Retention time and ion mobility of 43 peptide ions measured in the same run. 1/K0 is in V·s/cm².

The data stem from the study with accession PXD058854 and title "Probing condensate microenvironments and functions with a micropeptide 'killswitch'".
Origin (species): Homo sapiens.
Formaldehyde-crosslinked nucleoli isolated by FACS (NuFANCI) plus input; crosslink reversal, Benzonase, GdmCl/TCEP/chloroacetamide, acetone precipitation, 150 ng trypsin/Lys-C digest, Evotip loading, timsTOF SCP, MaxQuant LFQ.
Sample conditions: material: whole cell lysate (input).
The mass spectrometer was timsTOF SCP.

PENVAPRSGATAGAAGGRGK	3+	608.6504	11.3	0.906
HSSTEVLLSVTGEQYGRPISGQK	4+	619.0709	34.0	0.874
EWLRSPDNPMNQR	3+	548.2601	28.2	0.811
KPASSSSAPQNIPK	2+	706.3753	13.0	0.975
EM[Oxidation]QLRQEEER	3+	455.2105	11.2	0.748
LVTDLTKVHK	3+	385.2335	19.5	0.678
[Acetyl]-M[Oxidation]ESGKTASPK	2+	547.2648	16.1	0.886
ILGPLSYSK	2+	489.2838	31.0	0.832
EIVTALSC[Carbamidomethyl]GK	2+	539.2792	34.5	0.860
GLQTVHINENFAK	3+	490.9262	29.0	0.813
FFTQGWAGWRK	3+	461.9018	37.0	0.764
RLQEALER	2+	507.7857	14.7	0.873
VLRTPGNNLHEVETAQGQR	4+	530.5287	20.1	0.816
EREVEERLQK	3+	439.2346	11.7	0.722
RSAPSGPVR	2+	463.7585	11.0	0.795
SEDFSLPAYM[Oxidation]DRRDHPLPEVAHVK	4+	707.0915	36.4	0.949
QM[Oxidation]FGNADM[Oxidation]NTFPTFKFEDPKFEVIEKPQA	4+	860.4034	46.8	1.034
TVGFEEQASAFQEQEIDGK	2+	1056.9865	36.8	1.191
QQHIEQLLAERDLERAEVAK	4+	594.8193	31.6	0.880
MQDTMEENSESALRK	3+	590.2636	18.7	0.866
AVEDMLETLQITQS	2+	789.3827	51.0	1.035
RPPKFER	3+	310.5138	11.1	0.655
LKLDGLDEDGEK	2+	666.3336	25.5	0.971
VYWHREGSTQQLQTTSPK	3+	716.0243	18.9	0.909
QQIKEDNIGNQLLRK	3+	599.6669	24.8	0.875
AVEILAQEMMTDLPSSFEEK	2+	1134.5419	56.2	1.263
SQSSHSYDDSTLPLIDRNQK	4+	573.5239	27.3	0.863
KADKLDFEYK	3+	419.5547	20.4	0.748
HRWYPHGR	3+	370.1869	11.2	0.700
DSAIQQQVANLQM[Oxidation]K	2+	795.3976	30.2	1.023
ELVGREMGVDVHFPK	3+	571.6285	34.9	0.867
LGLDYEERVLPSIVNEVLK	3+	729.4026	59.1	0.903
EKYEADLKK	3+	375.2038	11.6	0.673
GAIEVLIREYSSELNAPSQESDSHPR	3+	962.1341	49.1	1.068
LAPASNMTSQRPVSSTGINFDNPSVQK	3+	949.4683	33.4	0.997
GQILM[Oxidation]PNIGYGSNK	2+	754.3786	30.8	0.981
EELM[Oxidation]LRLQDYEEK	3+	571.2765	33.9	0.821
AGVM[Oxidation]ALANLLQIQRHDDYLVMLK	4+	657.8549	54.9	0.909
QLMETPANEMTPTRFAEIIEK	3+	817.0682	47.5	0.968
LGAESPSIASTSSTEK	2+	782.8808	20.3	1.022
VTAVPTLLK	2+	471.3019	34.3	0.804
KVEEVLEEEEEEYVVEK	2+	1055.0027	34.9	1.193
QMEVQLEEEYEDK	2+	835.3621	30.2	1.054